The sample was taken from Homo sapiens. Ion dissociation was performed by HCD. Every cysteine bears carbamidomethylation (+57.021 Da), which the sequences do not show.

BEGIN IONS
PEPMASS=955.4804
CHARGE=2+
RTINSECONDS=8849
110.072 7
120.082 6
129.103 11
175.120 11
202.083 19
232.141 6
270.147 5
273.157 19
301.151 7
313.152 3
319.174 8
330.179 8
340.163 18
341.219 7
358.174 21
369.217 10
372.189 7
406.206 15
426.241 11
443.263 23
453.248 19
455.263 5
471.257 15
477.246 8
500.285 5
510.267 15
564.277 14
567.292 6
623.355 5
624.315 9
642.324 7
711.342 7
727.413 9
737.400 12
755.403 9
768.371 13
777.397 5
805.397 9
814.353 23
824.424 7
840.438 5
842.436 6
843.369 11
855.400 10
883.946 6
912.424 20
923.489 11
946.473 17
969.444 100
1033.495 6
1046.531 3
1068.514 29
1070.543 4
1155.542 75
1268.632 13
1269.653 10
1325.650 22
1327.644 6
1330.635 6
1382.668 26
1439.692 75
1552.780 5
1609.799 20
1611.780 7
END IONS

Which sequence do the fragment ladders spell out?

The precursor at m/z 955.4804 with charge 2+ has a neutral mass of 1908.946 Da.

Start at 19.018 (water plus a proton) and follow the y series from the C-terminus:
y1 175.120: +156.102 = R
y2 232.141: +57.021 = G
y3 319.174: +87.033 = S
y4 406.206: +87.032 = S
y5 477.246: +71.040 = A
y6 564.277: +87.031 = S
y7 711.342: +147.065 = F
y8 768.371: +57.029 = G
y9 855.400: +87.029 = S
y10 912.424: +57.024 = G
y11 969.444: +57.020 = G
y12 1068.514: +99.070 = V
y13 1155.542: +87.028 = S
y14 1268.632: +113.090 = L/I
y15 1325.650: +57.018 = G
y16 1382.668: +57.018 = G
y17 1439.692: +57.024 = G
y18 1552.780: +113.088 = L/I
y19 1609.799: +57.019 = G
MH+ - last y ion: 300.15 = a gap, not read here

We read the b series from the N-terminus, starting from a proton (1.007):
b? 202.083: +201.076 = possibly N + S
b? 301.151: +99.068 = V
b? 358.174: +57.023 = G
b? 471.257: +113.083 = L/I
b? 642.324: +171.067 = possibly G + N
b? 755.403: +113.079 = L/I
b? 842.436: +87.033 = S

Together the steps give [201.076 Da]VGLGGGLSVGGSGFSASSGR, with each open stretch written as its mass. L is written for L/I.

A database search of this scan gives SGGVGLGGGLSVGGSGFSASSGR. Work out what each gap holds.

- SGG: calculated 201.075, observed 201.076
The whole peptide comes to 1908.929 Da, against 1908.946 measured.

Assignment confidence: 99%
Identified fragments: F immonium 120.082 | y1 175.120 | b3 202.083 | y2 232.141 | a4 273.157 | b4 301.151 | y3 319.174 | a5 330.179 | b5-H2O 340.163 | b5 358.174 | y4 406.206 | a6 443.263 | b6-H2O 453.248 | b6 471.257 | y5 477.246 | b7-H2O 510.267 | y6 564.277 | b8-H2O 567.292 | b9-H2O 624.315 | b9 642.324 | y7 711.342 | a10 727.413 | b10-H2O 737.400 | b10 755.403 | y8 768.371 | y19 2+ 805.397 | b11-H2O 824.424 | b11 842.436 | y9 855.400 | y10 912.424 | b12-H2O 923.489 | precursor-H2O 2+ 946.473 | y11 969.444 | y12 1068.514 | y13 1155.542 | y14 1268.632 | y15 1325.650 | y16 1382.668 | y17 1439.692 | y18 1552.780 | y19 1609.799